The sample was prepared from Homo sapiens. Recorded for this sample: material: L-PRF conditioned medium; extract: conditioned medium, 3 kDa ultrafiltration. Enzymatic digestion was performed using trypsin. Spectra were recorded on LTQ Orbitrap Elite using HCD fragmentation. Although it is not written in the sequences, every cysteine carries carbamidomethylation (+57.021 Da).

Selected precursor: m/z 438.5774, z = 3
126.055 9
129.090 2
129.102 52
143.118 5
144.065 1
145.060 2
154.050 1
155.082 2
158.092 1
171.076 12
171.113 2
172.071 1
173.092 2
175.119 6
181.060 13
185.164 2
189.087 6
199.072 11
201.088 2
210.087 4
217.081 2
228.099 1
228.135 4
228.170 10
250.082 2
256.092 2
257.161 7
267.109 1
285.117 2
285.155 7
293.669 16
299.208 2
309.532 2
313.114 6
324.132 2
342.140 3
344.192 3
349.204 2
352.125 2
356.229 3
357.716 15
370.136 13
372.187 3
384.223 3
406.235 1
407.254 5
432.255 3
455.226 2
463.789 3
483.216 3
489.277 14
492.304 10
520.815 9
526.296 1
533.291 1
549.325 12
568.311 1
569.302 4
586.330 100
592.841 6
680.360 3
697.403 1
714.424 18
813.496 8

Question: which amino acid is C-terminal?
R (arginine).

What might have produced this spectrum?
1. ESGGGLVKPGGSLR (prob. 99%)

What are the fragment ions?
* 143.12 = GL-CO internal
* 145.06 = SG internal
* 155.08 = PG internal
* 158.09 = y1-NH3
* 171.11 = GL internal
* 172.07 = GGG internal
* 175.12 = y1
* 189.09 = a2
* 199.07 = b2-H2O
* 217.08 = b2
* 228.14 = GGL internal
* 228.17 = VK internal
* 256.09 = b3-H2O
* 285.16 = y6-NH3^2
* 293.67 = y6^2
* 313.11 = b4-H2O
* 349.20 = y7-NH3^2
* 357.72 = y7^2
* 370.14 = b5-H2O
* 407.25 = y8^2
* 432.26 = y4
* 463.79 = y9^2
* 483.22 = b6-H2O
* 489.28 = y5
* 492.30 = y10^2
* 520.82 = y11^2
* 549.33 = y12^2
* 568.31 = y6-H2O
* 569.30 = y6-NH3
* 586.33 = y6
* 592.84 = y13^2
* 697.40 = y7-NH3
* 714.42 = y7
* 813.50 = y8

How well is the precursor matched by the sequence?
m/z calculated: 438.5772. Resulting error: +0.3 ppm.

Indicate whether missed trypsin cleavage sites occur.
There are none.

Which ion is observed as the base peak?
What appears at m/z 586.330 is y6, namely the last 6 residues (PGGSLR), charge 1+.

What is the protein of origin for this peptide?
Immunoglobulin heavy variable 3-11 (IGHV3-11, P01762), residues 25 to 38; the same sequence is also encoded elsewhere (other genes: 2).